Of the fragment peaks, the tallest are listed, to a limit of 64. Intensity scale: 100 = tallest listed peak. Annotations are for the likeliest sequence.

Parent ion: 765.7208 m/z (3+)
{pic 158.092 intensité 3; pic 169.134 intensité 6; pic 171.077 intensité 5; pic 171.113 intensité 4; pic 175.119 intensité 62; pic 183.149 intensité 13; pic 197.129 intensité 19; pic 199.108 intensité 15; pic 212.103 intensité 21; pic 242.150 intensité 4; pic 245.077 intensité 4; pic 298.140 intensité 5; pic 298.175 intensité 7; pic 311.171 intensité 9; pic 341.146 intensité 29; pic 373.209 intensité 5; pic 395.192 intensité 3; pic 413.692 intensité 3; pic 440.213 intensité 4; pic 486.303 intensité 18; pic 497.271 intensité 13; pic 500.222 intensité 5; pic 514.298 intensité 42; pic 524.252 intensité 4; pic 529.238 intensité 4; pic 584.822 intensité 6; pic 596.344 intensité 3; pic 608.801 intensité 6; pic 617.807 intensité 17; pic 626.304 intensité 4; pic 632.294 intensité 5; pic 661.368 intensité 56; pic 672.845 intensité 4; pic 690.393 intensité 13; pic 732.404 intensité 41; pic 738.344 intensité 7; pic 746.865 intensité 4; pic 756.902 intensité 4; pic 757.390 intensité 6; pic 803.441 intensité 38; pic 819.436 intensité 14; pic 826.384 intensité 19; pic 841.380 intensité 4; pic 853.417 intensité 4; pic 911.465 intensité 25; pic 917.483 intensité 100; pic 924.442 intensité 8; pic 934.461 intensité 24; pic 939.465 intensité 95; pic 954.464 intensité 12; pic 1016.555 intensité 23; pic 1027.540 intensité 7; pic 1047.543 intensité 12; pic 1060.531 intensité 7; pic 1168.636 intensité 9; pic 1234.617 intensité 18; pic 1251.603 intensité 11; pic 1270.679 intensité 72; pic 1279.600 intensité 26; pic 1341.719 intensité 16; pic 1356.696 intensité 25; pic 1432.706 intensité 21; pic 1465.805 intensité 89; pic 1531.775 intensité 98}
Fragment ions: y1-NH3 = 158.092, int PT-CO = 171.113, y1 = 175.119, int PT = 199.108, int PN = 212.103, int QL = 242.150, int PNE = 341.146, b8(2+) = 413.692, int PNEV = 440.213, y4-NH3 = 497.271, b5 = 500.222, y4 = 514.298, y5 = 661.368, y6 = 732.404, b14-NH3(2+) = 738.344, b14(2+) = 746.865, y7 = 803.441, b8 = 826.384, a9 = 911.465, y8 = 917.483, b9 = 939.465, y9 = 1016.555, a12 = 1251.603, b12 = 1279.600, y12 = 1356.696
First choice: GNDGRPTQLPNEVNAAFPLER (secure, 99%)
Modifications: none
Calculated mass: 2294.1404 Da
Backbone bonds with an ion: 10 of 20
Measured neutral mass: 2294.141 Da
Residues the ladder does not order: G1-R5, P6-Q8, P10-E12, P18-E20

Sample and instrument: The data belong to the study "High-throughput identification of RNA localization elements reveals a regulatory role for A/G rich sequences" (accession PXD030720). Taxon: Mus musculus. Sample details: material: RNA pull-down eluate from differentiated neuronal cell lysate; extract: desthiobiotinylated RNA affinity purification. Enzymatic digestion was performed using trypsin. The data come from Q Exactive HF. The software merged each recognised isotope cluster into one peak at charge 1.